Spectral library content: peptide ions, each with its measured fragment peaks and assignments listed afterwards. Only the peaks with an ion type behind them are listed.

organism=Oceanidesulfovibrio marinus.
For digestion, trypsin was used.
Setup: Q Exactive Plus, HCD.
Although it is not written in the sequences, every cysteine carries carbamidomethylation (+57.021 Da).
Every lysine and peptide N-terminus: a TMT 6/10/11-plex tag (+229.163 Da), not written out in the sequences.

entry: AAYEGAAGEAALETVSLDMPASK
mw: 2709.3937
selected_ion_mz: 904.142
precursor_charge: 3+
productMz: [631.3974,877.4646,1077.5809,762.4380,1191.5844,863.4461,376.2751,792.4096,258.1082,463.3075,1120.5449,1049.5103,990.5498,230.1700,1304.6703,316.1498,534.3447,329.1451,920.4692,1433.7120,664.3498,1176.6554]
I: [100,34,27,27,25,20,16,15,13,13,12,12,11,9,7,6,5,5,5,5,5,4]
assignment: ["y4","y6","y8","y5","b11","b7","y1","b6","internal EGA","y2","b10","b9","y7","whole tag","b12","internal SLD","y3","internal EGAA","b8","b13","b4","y9"]
Est. probability: 99%

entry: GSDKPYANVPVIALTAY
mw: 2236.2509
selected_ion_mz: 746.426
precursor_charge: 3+
productMz: [695.8900,793.9501,646.3549,230.1698,850.4922,886.0098,182.0811,310.2122,136.0755,381.2493,253.1180,489.2483,744.4194,589.3331]
I: [100,79,36,29,27,20,13,9,9,9,6,6,6,5]
assignment: ["b9(2+)","b11(2+)","b8(2+)","whole tag","b12(2+)","b13(2+)","y1","internal PVI","Y immonium","internal PVIA","y2","b3","b10(2+)","b7(2+)"]
Est. probability: 99%

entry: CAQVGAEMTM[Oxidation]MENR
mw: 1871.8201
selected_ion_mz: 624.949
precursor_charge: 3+
productMz: [589.2955,745.3856,945.4649,688.3641,289.1611,816.4222,733.3286,461.2371,797.3265,549.2438,230.1699,104.0531,864.3694,102.0553,696.2793,175.1186,418.2037,632.2807,390.2000,101.0713,201.0867,928.3631,258.1078,993.4100,1121.4689,233.0950,561.3010,157.0970,272.1348,399.1666,1057.4081,660.3678,1064.4485,1185.4706]
I: [100,44,35,32,31,28,28,28,27,27,25,22,21,20,20,18,18,17,15,15,15,14,11,11,9,8,7,7,6,6,6,5,5,5]
assignment: ["b3","b5","b7","b4","y2","b6","y6-CH4SO","b2","y6","y4","whole tag","M immonium","y7-CH4SO","E immonium","y5","y1","y3","y5-CH4SO","b1","Q immonium","internal AE","y7","internal GAE","y8-CH4SO","y10-CH4SO","internal MT","a3","internal VG","y2-NH3","y6(2+)","y8","a4","y9-CH4SO","y10"]
Est. probability: 95%

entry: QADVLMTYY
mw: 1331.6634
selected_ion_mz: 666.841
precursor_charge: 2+
productMz: [136.0756,756.4449,643.3607,544.2924,237.1230,970.5226,104.0531,887.4855,215.0847,230.1700,345.1436,182.0811,265.1178,988.5349,358.2294,233.0953,429.2665]
I: [100,47,45,22,21,19,16,16,16,14,14,9,8,6,6,3,2]
assignment: ["Y immonium","b5","b4","b3","internal TY-CO","b7-H2O","M immonium","b6","internal MT-H2O","whole tag","y2","y1","internal TY","b7","b1","internal MT","b2"]
Est. probability: 99%